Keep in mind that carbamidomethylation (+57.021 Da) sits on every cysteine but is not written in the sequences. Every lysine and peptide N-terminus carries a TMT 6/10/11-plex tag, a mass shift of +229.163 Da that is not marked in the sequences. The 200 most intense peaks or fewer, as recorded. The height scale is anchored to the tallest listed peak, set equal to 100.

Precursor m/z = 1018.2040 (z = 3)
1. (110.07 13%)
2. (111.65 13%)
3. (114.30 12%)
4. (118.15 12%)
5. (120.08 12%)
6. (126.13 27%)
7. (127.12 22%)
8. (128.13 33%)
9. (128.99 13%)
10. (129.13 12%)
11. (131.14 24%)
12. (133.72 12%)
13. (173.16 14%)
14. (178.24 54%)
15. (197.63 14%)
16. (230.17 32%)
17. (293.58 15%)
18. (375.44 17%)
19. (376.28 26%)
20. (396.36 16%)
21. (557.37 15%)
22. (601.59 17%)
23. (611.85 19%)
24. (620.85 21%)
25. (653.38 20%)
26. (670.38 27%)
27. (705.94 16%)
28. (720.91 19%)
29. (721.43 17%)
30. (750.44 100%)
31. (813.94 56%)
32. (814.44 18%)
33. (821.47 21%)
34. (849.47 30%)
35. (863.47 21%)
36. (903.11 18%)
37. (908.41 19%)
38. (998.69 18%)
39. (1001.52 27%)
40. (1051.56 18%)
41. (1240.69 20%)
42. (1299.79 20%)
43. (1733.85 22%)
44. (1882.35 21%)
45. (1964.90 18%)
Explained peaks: y1 +K = 376.28, y4 +GGY = 653.38, y5 +P = 750.44, y6 +A = 821.47, y8 +TE = 1051.56, b8 = 1240.69, b8²⁺ = 620.85, b9²⁺ +V = 670.38, b10²⁺ +T = 720.91, b12²⁺ +EG = 813.94, b13²⁺ +V = 863.47, b15²⁺ +FE = 1001.52, b8-H2O²⁺ = 611.85, Imm-F = 120.08, tag ion = 230.17, reporter = 126.13, reporter = 127.12, reporter = 128.13, reporter = 129.13, reporter = 131.14, b12²⁺ M+1 = 814.44
Best hit: RLEWPLSEVTEGVFETEAPGGYK
Certainty: highly likely, 90%
Modifications: only the fixed ones | Error: -1.9 ppm | Intensity explained: 57% | Bond coverage: 10 of 22 | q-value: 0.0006 | Species: Felis catus | Residues whose order the peaks leave open: R1-E8, E11-G12, F14-E15, T16-E17, G20-Y22

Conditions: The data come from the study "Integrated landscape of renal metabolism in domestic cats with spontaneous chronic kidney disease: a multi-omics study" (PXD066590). Biological source: Felis catus. Conditions of this sample: material: kidney medulla. Digestion enzyme: trypsin. The data come from Orbitrap Fusion Lumos.